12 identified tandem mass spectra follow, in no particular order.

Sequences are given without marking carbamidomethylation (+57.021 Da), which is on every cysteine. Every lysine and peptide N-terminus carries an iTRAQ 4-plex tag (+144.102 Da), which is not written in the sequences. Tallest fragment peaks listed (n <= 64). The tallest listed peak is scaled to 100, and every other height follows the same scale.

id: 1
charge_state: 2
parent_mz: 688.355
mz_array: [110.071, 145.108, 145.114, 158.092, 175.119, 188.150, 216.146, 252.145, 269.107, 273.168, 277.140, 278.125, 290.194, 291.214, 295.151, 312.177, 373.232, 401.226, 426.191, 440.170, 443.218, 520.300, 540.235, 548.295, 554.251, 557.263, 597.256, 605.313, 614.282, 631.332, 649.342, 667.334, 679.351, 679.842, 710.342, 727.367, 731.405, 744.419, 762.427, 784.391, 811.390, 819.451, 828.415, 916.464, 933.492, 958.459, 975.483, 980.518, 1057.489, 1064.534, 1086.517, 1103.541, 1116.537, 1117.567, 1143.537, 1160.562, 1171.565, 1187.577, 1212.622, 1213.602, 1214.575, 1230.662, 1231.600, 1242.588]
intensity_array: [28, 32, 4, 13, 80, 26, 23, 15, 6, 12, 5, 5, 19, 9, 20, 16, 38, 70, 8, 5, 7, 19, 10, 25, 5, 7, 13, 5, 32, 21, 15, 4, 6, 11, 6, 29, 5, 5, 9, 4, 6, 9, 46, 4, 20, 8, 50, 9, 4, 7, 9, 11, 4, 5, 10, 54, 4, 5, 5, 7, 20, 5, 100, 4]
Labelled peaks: 175.119: y(1) +R, 312.177: y(2) +H, 443.218: y(3) +M, 557.263: y(4) +N, 614.282: y(5) +G, 727.367: y(6) +L, 828.415: y(7) +T, 975.483: y(8) +F, 1103.541: y(9) +Q, 1160.562: y(10) +G, 216.146: b(1) +A, 273.168: b(2) +G, 401.226: b(3) +Q, 548.295: b(4) +F, 649.342: b(5) +T, 762.427: b(6) +L, 819.451: b(7) +G, 933.492: b(8) +N, 1064.534: b(9) +M, 158.092: y(1)-17, 295.151: y(2)-17, 426.191: y(3)-17, 540.235: y(4)-17, 597.256: y(5)-17, 710.342: y(6)-17, 811.390: y(7)-17, 958.459: y(8)-17, 1086.517: y(9)-17, 1143.537: y(10)-17, 631.332: b(5)-18, 744.419: b(6)-18, 916.464: b(8)-17, 188.150: a(1), 373.232: a(3), 520.300: a(4), 679.351: precursor-18^2, 679.842: precursor-17^2, 269.107: internal MH, 440.170: internal GNMH, 110.071: imm(H), 145.108: whole tag
Proposed peptides:
1) AGQFTLGNMHR (confidence 99%)
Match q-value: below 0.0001
Observed mass: 1374.695 Da

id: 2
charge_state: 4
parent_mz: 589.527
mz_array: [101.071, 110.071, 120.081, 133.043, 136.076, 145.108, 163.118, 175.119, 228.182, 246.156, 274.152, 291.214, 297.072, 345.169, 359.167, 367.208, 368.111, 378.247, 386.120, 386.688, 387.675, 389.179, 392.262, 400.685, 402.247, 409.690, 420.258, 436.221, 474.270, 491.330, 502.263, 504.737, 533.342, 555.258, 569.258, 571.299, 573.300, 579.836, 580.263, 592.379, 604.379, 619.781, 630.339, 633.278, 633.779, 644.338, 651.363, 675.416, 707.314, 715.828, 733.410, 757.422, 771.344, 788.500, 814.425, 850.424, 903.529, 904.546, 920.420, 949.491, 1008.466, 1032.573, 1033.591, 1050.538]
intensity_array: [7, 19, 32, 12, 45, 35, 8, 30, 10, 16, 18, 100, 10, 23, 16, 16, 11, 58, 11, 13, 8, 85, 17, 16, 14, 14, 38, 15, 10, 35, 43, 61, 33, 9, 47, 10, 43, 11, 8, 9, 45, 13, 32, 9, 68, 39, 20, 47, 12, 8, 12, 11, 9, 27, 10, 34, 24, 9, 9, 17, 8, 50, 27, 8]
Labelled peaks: 291.214: y(1) +K, 378.247: y(2) +S, 491.330: y(3) +L, 651.363: y(4) +C, 814.425: y(5) +Y, 733.410: b(4), 367.208: b(4)^2, 1008.466: b(6) +CD, 504.737: b(6)^2, 569.258: b(7)^2 +E, 633.779: b(8)^2 +E, 707.314: b(9)^2 +F, 771.344: b(10)^2 +Q, 101.071: imm(Q), 120.081: imm(F), 133.043: imm(C(cam)), 136.076: imm(Y), 145.108: whole tag
Proposed peptides:
1) SKNDCDEEFQYCLSK (confidence 99%)
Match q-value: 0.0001
Observed mass: 2354.079 Da

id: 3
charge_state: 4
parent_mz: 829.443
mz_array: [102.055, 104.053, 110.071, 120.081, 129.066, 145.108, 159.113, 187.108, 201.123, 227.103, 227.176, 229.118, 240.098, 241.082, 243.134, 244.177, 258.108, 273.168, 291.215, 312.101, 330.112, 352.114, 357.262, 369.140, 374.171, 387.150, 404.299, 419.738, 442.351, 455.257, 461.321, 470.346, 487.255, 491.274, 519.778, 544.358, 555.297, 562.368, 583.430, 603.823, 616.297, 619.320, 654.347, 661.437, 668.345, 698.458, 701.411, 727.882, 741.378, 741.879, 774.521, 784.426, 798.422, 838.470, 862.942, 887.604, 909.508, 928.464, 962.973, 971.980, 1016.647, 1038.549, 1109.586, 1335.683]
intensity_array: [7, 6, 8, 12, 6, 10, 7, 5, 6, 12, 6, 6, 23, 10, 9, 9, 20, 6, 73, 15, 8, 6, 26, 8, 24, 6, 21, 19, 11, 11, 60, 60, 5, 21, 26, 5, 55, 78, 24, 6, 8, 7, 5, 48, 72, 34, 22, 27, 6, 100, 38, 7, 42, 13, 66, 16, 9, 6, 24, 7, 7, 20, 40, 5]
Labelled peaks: 291.215: y(1) +K, 404.299: y(2) +I, 461.321: y(3) +G, 562.368: y(4) +T, 661.437: y(5) +V, 774.521: y(6) +L, 887.604: y(7) +I, 1016.647: y(8) +E, 273.168: b(1) +Q, 491.274: b(3) +FA, 701.411: b(5) +PI, 838.470: b(6) +H, 419.738: b(6)^2, 909.508: b(7) +A, 455.257: b(7)^2, 1038.549: b(8) +E, 519.778: b(8)^2, 1109.586: b(9) +A, 555.297: b(9)^2, 603.823: b(10)^2 +P, 1335.683: b(11) +E, 668.345: b(11)^2, 741.879: b(12)^2 +F, 798.422: b(13)^2 +I, 862.942: b(14)^2 +E, 928.464: b(15)^2 +M, 971.980: b(16)^2 +S, 544.358: y(4)-18, 962.973: b(16)-18^2, 159.113: internal SV-28, 187.108: internal SV, 201.123: internal VT, 227.103: internal PE, 227.176: internal IL, 229.118: internal VE, 240.098: internal EQ-18, 243.134: internal IE, 258.108: internal EQ, 369.140: internal EQE-18, 374.171: internal PEF, 387.150: internal EQE, 487.255: internal PEFI, 616.297: internal PEFIE, 619.320: internal PIHAEA, 102.055: imm(E), 104.053: imm(M), 110.071: imm(H), 120.081: imm(F), 145.108: whole tag
Proposed peptides:
1) QFAPIHAEAPEFIEMSVEQEILVTGIK (confidence 99%)
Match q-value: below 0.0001
Observed mass: 3313.743 Da

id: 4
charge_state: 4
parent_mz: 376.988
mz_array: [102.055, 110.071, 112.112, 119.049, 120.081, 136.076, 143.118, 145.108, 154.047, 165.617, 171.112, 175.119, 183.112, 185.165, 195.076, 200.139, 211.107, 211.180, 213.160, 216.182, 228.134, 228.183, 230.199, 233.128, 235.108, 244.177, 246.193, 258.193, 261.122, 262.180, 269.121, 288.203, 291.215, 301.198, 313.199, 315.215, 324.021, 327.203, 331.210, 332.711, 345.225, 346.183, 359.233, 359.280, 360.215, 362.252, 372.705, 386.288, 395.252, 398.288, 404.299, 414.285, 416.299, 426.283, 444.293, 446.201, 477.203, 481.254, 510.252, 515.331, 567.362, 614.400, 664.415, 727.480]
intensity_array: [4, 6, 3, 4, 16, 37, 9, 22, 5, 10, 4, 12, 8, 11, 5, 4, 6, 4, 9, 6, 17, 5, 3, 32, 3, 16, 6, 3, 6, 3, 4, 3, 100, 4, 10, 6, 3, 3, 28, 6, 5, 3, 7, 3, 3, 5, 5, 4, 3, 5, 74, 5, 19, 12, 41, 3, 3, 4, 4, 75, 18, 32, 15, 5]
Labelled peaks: 291.215: y(1) +K, 404.299: y(2) +I, 567.362: y(3) +Y, 664.415: y(4) +P, 332.711: y(4)^2, 244.177: b(1) +V, 331.210: b(2) +S, 444.293: b(3) +L, 515.331: b(4) +A, 614.400: b(5) +V, 727.480: b(6) +L, 386.288: y(2)-18, 313.199: b(2)-18, 426.283: b(3)-18, 216.182: a(1), 416.299: a(3), 143.118: internal AV-28, 171.112: internal AV, 185.165: internal VL-28, 200.139: internal LN-28, 213.160: internal VL, 228.134: internal LN, 233.128: internal PY-28, 261.122: internal PY, 327.203: internal VLN, 136.076: imm(Y), 145.108: whole tag
Proposed peptides:
1) VSLAVLNPYIK (confidence 99%)
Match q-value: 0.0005
Observed mass: 1503.923 Da

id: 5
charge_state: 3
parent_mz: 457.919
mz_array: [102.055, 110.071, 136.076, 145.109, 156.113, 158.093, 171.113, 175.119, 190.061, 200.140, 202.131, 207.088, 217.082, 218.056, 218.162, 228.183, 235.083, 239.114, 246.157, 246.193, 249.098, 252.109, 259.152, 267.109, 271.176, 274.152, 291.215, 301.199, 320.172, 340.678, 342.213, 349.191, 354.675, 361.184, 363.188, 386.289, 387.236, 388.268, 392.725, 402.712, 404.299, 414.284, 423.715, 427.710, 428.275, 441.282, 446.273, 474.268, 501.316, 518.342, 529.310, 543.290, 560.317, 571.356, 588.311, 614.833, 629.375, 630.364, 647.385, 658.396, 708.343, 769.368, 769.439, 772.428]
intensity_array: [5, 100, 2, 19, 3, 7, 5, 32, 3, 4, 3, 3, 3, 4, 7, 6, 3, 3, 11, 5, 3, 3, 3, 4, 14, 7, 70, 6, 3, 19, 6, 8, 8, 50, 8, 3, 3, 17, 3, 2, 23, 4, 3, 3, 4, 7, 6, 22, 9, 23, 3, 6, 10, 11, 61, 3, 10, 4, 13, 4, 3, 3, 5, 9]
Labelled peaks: 291.215: y(1) +K, 404.299: y(2) +L, 518.342: y(3) +N, 647.385: y(4) +E, 392.725: y(5)^2 +H, 246.157: b(1) +T, 361.184: b(2) +D, 474.268: b(3) +L, 588.311: b(4) +N, 363.188: b(5)^2 +H, 427.710: b(6)^2 +E, 386.289: y(2)-18, 501.316: y(3)-17, 629.375: y(4)-18, 630.364: y(4)-17, 708.343: b(5)-17, 354.675: b(5)-17^2, 218.162: a(1), 446.273: a(3), 560.317: a(4), 239.114: internal HE-28, 249.098: internal HE-18, 252.109: internal NH, 267.109: internal HE, 102.055: imm(E), 110.071: imm(H), 145.109: whole tag
Proposed peptides:
1) TDLNHENLK (confidence 99%)
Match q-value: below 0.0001
Observed mass: 1370.735 Da

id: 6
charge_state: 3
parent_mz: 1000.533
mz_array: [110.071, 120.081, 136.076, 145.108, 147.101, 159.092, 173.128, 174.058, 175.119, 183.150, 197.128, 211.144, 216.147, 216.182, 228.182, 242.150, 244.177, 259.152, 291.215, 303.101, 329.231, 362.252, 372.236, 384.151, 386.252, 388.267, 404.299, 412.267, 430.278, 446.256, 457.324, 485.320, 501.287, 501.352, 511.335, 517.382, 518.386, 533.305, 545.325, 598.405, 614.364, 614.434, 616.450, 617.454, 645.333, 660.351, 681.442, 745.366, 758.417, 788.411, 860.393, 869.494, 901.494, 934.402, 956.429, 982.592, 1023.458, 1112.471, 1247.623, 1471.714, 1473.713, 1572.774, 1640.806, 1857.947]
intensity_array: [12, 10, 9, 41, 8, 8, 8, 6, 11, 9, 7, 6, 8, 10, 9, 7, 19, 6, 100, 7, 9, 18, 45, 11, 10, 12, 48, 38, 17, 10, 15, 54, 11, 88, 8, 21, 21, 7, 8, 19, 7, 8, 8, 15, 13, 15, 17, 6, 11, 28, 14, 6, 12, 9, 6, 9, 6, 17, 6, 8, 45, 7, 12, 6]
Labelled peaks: 291.215: y(1) +K, 404.299: y(2) +L, 501.352: y(3) +P, 614.434: y(4) +I, 244.177: b(1) +V, 372.236: b(2) +Q, 485.320: b(3) +L, 598.405: b(4) +L, 681.442: b(5)-18, 216.182: a(1), 457.324: a(3), 183.150: internal IP-28, 211.144: internal IP, 242.150: internal QL, 745.366: internal PMDKE, 860.393: internal PMDKED, 120.081: imm(F), 136.076: imm(Y), 145.108: whole tag
Proposed peptides:
1) VQLLTVEPMDKEDYFECIPLK (confidence 90%)
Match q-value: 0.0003
Observed mass: 2998.577 Da

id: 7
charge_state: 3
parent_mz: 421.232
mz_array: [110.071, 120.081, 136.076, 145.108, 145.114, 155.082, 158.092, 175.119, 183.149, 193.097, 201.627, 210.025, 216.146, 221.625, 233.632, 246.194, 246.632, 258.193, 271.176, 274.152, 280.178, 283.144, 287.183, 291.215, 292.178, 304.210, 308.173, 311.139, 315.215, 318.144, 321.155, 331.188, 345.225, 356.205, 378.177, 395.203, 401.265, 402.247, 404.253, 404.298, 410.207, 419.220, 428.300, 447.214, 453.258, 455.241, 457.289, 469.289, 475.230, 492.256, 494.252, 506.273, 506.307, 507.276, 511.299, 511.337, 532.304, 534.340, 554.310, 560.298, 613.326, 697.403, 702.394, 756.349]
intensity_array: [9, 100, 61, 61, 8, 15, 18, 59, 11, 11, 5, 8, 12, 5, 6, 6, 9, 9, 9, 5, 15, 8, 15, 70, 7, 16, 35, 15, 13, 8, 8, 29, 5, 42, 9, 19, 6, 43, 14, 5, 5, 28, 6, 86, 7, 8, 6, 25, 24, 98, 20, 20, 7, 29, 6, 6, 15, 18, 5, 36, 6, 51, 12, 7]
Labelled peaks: 175.119: y(1) +R, 395.203: y(3) +GY, 492.256: y(4) +P, 246.632: y(4)^2, 702.394: y(6) +PL, 216.146: b(1) +A, 287.183: b(2) +A, 447.214: b(3) +C, 560.298: b(4) +L, 158.092: y(1)-17, 321.155: y(2)-17, 378.177: y(3)-17, 475.230: y(4)-17, 419.220: a(3), 532.304: a(4), 318.144: internal PGY, 136.076: imm(Y), 145.108: whole tag
Proposed peptides:
1) AACLPLPGYR (confidence 99%)
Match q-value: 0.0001
Observed mass: 1260.674 Da

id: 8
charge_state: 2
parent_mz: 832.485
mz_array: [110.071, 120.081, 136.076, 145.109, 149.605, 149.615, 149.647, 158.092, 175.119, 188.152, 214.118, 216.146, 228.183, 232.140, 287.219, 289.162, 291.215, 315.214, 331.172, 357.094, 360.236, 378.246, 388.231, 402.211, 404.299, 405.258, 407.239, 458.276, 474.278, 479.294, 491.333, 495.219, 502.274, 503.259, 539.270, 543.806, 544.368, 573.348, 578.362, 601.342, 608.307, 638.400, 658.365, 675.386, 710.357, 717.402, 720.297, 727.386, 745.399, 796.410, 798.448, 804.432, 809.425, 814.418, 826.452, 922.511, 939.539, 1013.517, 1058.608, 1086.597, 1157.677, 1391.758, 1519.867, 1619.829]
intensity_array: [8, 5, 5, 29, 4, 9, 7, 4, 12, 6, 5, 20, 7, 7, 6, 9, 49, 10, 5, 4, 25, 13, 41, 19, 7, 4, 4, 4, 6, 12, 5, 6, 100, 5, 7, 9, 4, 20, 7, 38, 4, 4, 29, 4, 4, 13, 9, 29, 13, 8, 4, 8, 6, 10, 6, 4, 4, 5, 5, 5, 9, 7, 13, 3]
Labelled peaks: 291.215: y(1) +K, 378.246: y(2) +S, 479.294: y(3) +T, 578.362: y(4) +V, 675.386: y(10)^2, 216.146: b(1) +A, 315.214: b(2) +V, 826.452: b(6), 939.539: b(7) +L, 1086.597: b(8) +F, 543.806: b(8)^2, 360.236: y(2)-18, 809.425: b(6)-17, 922.511: b(7)-17, 188.152: a(1), 287.219: a(2), 1058.608: a(8), 120.081: imm(F), 145.109: whole tag
Proposed peptides:
1) AVPREELFVTSK (confidence 99%)
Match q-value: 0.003
Observed mass: 1662.955 Da

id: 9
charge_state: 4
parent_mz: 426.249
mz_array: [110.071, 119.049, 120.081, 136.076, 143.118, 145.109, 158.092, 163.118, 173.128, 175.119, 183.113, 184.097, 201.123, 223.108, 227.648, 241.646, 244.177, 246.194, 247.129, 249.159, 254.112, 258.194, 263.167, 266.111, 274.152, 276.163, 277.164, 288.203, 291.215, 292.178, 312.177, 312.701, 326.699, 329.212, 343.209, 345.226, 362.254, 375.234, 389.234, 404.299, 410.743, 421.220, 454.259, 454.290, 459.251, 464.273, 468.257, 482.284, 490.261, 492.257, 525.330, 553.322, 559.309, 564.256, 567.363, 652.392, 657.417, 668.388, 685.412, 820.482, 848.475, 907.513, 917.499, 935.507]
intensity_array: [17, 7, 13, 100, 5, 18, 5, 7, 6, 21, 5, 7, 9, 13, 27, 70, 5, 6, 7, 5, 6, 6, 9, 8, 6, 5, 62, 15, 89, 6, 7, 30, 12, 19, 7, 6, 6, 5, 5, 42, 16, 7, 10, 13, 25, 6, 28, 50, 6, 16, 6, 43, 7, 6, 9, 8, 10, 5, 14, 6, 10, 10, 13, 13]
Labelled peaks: 291.215: y(1) +K, 404.299: y(2) +I, 567.363: y(3) +Y, 685.412: b(5), 343.209: b(5)^2, 848.475: b(6) +Y, 935.507: b(7) +S, 468.257: b(7)^2, 375.234: y(5)-18^2, 668.388: b(5)-17, 917.499: b(7)-18, 459.251: b(7)-18^2, 559.309: b(9)-18^2, 657.417: a(5), 820.482: a(6), 907.513: a(7), 136.076: imm(Y), 145.109: whole tag
Proposed peptides:
1) SRPSLYSLSYIK (confidence 99%)
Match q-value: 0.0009
Observed mass: 1700.967 Da

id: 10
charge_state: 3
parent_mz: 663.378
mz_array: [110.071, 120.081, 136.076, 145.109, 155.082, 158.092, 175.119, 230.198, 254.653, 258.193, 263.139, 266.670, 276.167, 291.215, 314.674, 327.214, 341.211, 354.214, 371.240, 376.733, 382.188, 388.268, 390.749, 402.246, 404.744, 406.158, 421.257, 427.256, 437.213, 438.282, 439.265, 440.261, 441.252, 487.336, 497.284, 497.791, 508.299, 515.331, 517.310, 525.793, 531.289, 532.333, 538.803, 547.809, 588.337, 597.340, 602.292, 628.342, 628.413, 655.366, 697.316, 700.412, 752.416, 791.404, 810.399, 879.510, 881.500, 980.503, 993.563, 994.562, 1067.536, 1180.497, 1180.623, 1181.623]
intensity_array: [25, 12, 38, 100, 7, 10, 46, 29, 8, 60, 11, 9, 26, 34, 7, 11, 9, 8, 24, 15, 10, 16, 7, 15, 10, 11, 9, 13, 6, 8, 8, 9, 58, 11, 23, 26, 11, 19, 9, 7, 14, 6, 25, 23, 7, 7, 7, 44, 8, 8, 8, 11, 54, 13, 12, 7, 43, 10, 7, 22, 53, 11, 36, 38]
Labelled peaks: 175.119: y(1) +R, 371.240: y(3) +PV, 508.299: y(4) +H, 254.653: y(4)^2, 655.366: y(5) +F, 752.416: y(6) +P, 341.211: b(3)^2 +KTY, 376.733: b(4)^2 +A, 881.500: b(5) +E, 441.252: b(5)^2, 497.791: b(6)^2 +I, 158.092: y(1)-17, 354.214: y(3)-17, 994.562: precursor^2, 382.188: internal PFH, 427.256: internal AEIL, 110.071: imm(H), 120.081: imm(F), 136.076: imm(Y), 145.109: whole tag
Proposed peptides:
1) KTYAEILEPFHPVR (confidence 99%)
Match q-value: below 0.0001
Observed mass: 1987.112 Da

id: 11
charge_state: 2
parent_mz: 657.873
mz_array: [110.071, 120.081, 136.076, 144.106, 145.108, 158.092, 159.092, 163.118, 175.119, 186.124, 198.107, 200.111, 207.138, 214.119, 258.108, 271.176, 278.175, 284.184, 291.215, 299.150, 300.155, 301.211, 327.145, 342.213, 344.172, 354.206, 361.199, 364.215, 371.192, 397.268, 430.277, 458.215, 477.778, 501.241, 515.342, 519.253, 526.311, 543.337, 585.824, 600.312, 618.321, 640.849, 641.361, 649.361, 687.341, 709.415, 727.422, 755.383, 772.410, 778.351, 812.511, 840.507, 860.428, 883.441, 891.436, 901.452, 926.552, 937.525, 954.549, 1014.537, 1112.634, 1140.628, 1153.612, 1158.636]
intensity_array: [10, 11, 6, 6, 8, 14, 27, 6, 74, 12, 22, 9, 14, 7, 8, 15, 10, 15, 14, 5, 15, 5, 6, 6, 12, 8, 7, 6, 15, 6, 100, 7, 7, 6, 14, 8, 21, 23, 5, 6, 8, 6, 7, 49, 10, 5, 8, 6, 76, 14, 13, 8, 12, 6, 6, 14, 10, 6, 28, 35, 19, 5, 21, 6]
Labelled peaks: 175.119: y(1) +R, 361.199: y(2) +W, 772.410: y(6), 901.452: y(7) +E, 1014.537: y(8) +L, 301.211: b(1) +R, 543.337: b(3) +LE, 727.422: b(5) +PS, 364.215: b(5)^2, 840.507: b(6) +L, 954.549: b(7) +N, 477.778: b(7)^2, 1140.628: b(8) +W, 158.092: y(1)-17, 344.172: y(2)-17, 458.215: y(3)-17, 755.383: y(6)-17, 883.441: y(7)-18, 397.268: b(2)-17, 526.311: b(3)-17, 709.415: b(5)-18, 937.525: b(7)-17, 515.342: a(3), 812.511: a(6), 926.552: a(7), 1112.634: a(8), 649.361: precursor-17^2, 159.092: imm(W), 145.108: whole tag
Proposed peptides:
1) RLEPSLNWR (confidence 99%)
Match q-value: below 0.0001
Observed mass: 1313.731 Da

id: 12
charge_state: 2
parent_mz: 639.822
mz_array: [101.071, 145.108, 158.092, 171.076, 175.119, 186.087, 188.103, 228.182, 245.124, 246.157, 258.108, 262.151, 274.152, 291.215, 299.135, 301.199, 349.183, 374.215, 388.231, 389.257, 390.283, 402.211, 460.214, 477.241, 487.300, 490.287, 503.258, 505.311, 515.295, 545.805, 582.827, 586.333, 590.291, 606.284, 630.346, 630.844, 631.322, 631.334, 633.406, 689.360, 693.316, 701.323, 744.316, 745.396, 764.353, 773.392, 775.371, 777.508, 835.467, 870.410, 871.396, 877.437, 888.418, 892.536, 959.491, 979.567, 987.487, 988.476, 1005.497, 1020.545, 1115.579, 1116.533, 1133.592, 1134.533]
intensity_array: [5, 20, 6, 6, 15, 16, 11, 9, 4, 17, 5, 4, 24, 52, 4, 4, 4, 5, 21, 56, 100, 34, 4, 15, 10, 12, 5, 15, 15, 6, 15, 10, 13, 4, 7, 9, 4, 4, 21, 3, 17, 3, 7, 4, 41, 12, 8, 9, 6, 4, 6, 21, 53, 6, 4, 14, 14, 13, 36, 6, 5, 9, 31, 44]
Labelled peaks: 175.119: y(1) +R, 262.151: y(2) +S, 349.183: y(3) +S, 477.241: y(4) +Q, 606.284: y(5) +E, 693.316: y(6) +S, 764.353: y(7) +A, 877.437: y(8) +I, 1005.497: y(9) +Q, 274.152: b(1) +E, 402.211: b(2) +Q, 515.295: b(3) +I, 586.333: b(4) +A, 158.092: y(1)-17, 245.124: y(2)-17, 460.214: y(4)-17, 987.487: y(9)-18, 988.476: y(9)-17, 246.157: a(1), 374.215: a(2), 487.300: a(3), 101.071: imm(Q), 145.108: whole tag
Proposed peptides:
1) EQIASEQSSR (confidence 99%)
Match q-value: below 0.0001
Observed mass: 1277.629 Da

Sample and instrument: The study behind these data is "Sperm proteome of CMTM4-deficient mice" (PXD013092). The sample was prepared from Mus musculus. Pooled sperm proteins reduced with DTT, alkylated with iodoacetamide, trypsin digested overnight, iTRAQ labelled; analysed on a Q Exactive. The sample: material: sperm; itraq mix: Cmtm4 knockout and wild type. Proteins were digested with trypsin. Instrument: Q Exactive.